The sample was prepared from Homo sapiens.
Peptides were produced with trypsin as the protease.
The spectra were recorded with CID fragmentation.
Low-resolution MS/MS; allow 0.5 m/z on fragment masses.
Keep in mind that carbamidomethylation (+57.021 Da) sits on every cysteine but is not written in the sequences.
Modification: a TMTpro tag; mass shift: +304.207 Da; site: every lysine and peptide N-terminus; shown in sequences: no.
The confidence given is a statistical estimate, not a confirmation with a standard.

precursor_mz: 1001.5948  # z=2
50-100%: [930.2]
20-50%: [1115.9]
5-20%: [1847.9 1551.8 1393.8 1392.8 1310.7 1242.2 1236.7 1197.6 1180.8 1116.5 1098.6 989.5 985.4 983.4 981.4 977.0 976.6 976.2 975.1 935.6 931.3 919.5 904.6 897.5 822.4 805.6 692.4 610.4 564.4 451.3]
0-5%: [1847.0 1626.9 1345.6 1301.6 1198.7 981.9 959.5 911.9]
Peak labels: 451.3 [y1 +K], 564.4 [y2 +I], 692.4 [y3 +Q], 805.6 [y4 +I], 904.6 [y5 +V], 1180.8 [y7 +YL], 1392.8 [y9 +PD], 1626.9 [y11 +SF], 610.4 [b3 +ASF], 822.4 [b5 +PD], 985.4 [b6 +Y], 1098.6 [b7 +L], 1197.6 [b8 +V], 1310.7 [b9 +I], 1551.8 [b11 +QI], 1198.7 [b8 M+1], 1393.8 [y9 M+1]
Potential peptides:
1) ASFPDYLVIQIK [99%]
Molecular formula: C83[13C]14H154N16[15N]4O24
Calculated mass: 2001.1796 Da
Error: -2.3 ppm
Backbone bonds with an ion: 9 of 11
Protein match: Ubiquitin carboxyl-terminal hydrolase 5 (USP5, P45974)
Residues: 563-574
Specificity: one end was not made by the enzyme
Order not fixed by the main ion series: S2-F3, P4-D5